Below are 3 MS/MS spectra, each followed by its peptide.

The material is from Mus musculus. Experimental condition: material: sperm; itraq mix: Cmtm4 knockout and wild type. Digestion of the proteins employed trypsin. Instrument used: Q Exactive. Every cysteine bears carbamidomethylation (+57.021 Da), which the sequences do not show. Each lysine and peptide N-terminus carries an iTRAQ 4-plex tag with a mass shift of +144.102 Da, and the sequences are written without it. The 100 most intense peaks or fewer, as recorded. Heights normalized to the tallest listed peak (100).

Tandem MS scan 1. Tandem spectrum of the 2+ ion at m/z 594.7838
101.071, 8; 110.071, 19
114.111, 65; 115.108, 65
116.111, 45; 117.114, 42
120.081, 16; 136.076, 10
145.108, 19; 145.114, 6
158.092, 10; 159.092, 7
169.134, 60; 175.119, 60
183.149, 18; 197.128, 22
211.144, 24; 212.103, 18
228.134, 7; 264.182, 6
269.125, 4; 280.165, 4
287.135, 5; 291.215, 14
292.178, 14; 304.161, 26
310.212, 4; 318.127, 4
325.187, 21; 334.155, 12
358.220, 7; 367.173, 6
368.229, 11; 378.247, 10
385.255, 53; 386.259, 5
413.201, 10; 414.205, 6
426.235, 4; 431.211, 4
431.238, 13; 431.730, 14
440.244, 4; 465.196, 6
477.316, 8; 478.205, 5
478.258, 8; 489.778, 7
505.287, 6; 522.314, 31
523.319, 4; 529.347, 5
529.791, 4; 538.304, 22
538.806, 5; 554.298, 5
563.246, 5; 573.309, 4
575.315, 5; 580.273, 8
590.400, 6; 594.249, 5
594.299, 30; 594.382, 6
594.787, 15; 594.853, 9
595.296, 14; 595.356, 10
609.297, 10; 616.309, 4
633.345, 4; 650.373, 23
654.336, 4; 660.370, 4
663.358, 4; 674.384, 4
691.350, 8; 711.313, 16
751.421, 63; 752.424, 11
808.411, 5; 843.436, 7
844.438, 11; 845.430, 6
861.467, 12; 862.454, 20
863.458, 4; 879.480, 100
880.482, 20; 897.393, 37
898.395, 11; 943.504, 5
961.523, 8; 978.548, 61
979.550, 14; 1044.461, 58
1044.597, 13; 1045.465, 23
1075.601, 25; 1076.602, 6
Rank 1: FWMFEER (prob. 95%)
Cleavages seen: 5 of 6
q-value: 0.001
Neutral mass: 1187.553 Da
Fragment assignments: 175.119 -> y1, 304.161 -> y2, 580.273 -> y4, 711.313 -> y5, 897.393 -> y6, 292.178 -> b1, 478.258 -> b2, 609.297 -> b3, 158.092 -> y1-NH3, 287.135 -> y2-NH3, 563.246 -> y4-NH3, 264.182 -> a1, 594.787 -> parent^2, 120.081 -> F immonium, 159.092 -> W immonium, 145.108 -> intact tag, 114.111 -> tag reporter, 115.108 -> tag reporter, 116.111 -> tag reporter, 117.114 -> tag reporter, 898.395 -> y6 M+1

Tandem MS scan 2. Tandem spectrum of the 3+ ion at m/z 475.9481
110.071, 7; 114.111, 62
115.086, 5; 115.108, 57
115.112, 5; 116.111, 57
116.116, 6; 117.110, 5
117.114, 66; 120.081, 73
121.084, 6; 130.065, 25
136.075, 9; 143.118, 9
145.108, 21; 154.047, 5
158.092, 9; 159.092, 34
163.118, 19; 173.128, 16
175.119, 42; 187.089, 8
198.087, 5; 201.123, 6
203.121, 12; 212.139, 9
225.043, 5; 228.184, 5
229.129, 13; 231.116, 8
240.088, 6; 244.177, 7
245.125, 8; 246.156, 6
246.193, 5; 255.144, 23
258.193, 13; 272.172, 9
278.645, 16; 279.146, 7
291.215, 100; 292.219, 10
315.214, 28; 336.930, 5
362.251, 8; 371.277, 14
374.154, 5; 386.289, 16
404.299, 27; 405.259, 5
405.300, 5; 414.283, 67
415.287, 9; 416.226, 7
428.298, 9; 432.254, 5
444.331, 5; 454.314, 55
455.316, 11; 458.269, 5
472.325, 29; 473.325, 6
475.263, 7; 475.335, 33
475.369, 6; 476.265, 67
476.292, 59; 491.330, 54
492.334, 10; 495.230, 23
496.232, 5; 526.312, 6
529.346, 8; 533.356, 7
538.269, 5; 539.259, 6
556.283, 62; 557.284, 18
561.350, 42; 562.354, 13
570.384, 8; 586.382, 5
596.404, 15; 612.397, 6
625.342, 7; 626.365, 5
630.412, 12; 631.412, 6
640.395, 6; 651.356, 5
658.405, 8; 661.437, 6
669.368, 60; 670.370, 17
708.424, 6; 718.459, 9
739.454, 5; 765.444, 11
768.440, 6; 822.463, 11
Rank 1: LLTWVIGT(-h2o)GSPR (prob. 85%); alternatively none of these (prob. 15%)
Cleavages seen: 9 of 11
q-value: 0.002
Neutral mass: 1424.822 Da
Fragment assignments: 175.119 -> y1, 272.172 -> y2, 416.226 -> y4, 556.283 -> y6, 278.645 -> y6^2, 669.368 -> y7, 768.440 -> y8, 258.193 -> b1, 371.277 -> b2, 472.325 -> b3, 658.405 -> b4, 158.092 -> y1-NH3, 255.144 -> y2-NH3, 538.269 -> y6-H2O, 539.259 -> y6-NH3, 651.356 -> y7-H2O, 454.314 -> b3-H2O, 640.395 -> b4-H2O, 444.331 -> a3, 630.412 -> a4, 198.087 -> internal-GT(-h2o)G, 159.092 -> W immonium, 145.108 -> intact tag, 114.111 -> tag reporter, 115.108 -> tag reporter, 115.112 -> tag reporter, 116.111 -> tag reporter, 116.116 -> tag reporter, 117.110 -> tag reporter, 117.114 -> tag reporter, 279.146 -> y6^2 M+1, 455.316 -> b3-H2O M+1, 473.325 -> b3 M+1, 557.284 -> y6 M+1, 631.412 -> a4 M+1, 670.370 -> y7 M+1

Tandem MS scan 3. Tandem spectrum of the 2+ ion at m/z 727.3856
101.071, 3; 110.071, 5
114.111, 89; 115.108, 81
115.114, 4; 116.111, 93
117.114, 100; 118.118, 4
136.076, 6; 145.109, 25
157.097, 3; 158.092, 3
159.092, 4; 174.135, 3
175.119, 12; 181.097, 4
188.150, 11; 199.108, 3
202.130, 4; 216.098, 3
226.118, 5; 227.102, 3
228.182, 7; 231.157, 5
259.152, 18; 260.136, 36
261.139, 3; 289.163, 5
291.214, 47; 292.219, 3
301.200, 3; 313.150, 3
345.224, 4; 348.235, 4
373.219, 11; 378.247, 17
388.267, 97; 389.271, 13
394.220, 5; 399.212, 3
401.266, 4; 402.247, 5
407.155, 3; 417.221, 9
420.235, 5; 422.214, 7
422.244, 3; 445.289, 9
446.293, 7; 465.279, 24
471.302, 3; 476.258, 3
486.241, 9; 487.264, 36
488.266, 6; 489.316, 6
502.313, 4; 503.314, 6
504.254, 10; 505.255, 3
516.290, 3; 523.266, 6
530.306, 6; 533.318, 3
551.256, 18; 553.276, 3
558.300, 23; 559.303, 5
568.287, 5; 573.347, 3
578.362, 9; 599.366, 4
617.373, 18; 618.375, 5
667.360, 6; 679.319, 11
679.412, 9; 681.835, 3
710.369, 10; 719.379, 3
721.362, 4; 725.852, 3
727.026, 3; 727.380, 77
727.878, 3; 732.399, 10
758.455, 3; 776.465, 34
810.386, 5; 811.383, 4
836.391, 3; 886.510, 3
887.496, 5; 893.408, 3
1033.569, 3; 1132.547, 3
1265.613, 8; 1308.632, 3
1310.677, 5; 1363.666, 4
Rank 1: DINAYN(deam)GATPK with an M+1 precursor (prob. 90%)
Cleavages seen: 10 of 10
Neutral mass: 1452.757 Da (M+1 peak)
Fragment assignments: 291.214 -> y1, 388.267 -> y2, 489.316 -> y3, 617.373 -> y5, 732.399 -> y6, 260.136 -> b1, 373.219 -> b2, 487.264 -> b3, 558.300 -> b4, 721.362 -> b5, 836.391 -> b6, 893.408 -> b7, 471.302 -> y3-H2O, 599.366 -> y5-H2O, 345.224 -> a2, 530.306 -> a4, 181.097 -> internal-TP-H2O, 199.108 -> internal-TP, 407.155 -> internal-AYN(deam)G, 136.076 -> Y immonium, 145.109 -> intact tag, 114.111 -> tag reporter, 115.108 -> tag reporter, 115.114 -> tag reporter, 116.111 -> tag reporter, 117.114 -> tag reporter, 118.118 -> tag reporter M+1, 261.139 -> b1 M+1, 292.219 -> y1 M+1, 389.271 -> y2 M+1, 488.266 -> b3 M+1, 559.303 -> b4 M+1, 618.375 -> y5 M+1